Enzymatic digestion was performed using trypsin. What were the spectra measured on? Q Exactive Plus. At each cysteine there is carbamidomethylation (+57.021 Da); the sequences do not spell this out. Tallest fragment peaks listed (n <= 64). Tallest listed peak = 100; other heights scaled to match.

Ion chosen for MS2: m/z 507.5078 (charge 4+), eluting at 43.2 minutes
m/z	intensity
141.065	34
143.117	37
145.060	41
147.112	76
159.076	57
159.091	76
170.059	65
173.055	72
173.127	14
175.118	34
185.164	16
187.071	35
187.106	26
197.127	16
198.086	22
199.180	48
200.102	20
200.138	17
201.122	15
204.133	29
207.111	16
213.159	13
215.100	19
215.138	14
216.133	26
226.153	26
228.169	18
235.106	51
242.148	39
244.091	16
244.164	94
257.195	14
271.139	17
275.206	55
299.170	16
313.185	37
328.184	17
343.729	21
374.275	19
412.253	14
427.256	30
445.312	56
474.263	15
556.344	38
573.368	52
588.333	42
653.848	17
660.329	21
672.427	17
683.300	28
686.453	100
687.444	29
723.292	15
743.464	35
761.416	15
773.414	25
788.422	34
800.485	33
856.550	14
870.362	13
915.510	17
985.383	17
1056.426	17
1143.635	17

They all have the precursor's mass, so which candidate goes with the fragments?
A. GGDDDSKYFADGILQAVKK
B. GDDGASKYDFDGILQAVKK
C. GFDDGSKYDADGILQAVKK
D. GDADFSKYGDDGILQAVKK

D fits best. Matched fragment ions of the b and y series: 10 for A, 10 for B, 11 for C and 14 for D.

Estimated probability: 0.99
Fragment annotation: y6+ = 686.453; y1+ = 147.112; b2+ = 173.055; y4+ = 445.312; y2+ = 275.206; y5+ = 573.368; a2+ = 145.060; y5-NH3+ = 556.344; internal LQA = 313.185; y6++ = 343.729; y3+ = 374.275; y12++ = 653.848; y11+ = 1143.635; b10+ = 1056.426; internal QAV = 299.170; b3+ = 244.091; y14++ = 761.416; y8+ = 856.550; y2-H2O+ = 257.195; internal GILQ = 412.253